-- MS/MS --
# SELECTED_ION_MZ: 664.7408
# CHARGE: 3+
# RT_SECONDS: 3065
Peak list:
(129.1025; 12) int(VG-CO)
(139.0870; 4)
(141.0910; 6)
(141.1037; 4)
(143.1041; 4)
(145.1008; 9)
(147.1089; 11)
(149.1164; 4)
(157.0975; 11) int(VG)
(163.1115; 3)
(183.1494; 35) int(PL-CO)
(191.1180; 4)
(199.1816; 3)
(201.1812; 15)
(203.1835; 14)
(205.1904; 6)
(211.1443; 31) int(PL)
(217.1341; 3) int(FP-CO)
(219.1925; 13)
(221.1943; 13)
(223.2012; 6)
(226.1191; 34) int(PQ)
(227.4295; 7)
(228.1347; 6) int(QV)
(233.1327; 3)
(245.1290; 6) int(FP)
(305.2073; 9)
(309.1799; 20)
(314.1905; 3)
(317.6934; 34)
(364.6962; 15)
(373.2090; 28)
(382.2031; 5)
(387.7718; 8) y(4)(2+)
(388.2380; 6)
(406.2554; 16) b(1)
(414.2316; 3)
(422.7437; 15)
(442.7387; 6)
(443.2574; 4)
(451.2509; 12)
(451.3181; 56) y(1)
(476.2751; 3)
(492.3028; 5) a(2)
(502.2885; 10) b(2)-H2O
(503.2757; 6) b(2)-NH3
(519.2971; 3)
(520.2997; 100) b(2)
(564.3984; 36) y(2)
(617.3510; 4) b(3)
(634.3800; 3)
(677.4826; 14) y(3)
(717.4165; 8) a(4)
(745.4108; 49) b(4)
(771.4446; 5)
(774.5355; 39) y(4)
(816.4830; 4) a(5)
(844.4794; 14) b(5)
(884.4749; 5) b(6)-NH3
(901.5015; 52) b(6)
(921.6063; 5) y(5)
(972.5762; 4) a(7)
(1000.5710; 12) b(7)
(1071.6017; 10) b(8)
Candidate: [+304.2054]-TNPQVGVAFPLIK[+304.2054] - 99%
PTMs: an iTRAQ 8-plex tag on the N-terminus and an iTRAQ 8-plex tag on K13
Elemental formula: C79[13C]14H154N22[15N]2O23
Calculated monoisotopic mass: 1991.2029 Da
Precursor mass error: -1.2 ppm
Matched intensity: 66%
Cleavages seen: 12 of 12
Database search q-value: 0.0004
Measured neutral mass: 1991.201 Da
Order taken from the database: none

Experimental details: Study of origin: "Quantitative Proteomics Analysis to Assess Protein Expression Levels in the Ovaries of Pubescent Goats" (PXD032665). The sample was sourced from Capra hircus. The sample: strain: Anhui white goat; material: ovary; itraq mix: prepubertal and pubertal ovaries. The peptides come from proteins digested with trypsin. The mass spectrometer used for acquisition was Q Exactive HF.